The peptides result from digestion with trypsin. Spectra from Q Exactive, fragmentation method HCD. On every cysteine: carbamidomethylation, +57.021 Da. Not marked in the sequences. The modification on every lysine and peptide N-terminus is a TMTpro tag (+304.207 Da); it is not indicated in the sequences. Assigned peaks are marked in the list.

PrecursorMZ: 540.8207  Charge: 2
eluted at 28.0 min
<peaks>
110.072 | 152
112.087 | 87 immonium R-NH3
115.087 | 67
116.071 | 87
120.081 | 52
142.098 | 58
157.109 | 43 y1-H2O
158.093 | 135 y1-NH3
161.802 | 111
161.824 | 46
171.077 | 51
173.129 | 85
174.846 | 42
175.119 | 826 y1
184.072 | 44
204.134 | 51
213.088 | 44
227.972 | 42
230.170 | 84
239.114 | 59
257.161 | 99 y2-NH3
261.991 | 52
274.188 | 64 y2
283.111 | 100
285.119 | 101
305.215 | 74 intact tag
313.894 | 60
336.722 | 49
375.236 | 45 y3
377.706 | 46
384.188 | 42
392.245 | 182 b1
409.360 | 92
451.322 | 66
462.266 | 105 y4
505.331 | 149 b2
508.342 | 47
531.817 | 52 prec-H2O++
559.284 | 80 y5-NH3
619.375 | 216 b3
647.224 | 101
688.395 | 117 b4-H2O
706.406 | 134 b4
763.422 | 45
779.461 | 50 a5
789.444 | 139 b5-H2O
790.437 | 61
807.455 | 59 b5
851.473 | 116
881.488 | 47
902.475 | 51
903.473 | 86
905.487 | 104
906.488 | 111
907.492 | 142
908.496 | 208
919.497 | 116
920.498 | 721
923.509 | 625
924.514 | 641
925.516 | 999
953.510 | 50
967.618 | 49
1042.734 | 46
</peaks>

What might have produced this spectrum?
* SINSTVR [0.99]

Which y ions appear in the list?
y1, y2, y3 and y4.

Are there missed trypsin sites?
No missed cleavages.

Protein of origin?
DNA damage-binding protein 1 (DDB1, Q16531), residues 883 to 889.

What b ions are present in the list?
b1, b2, b3, b4 and b5.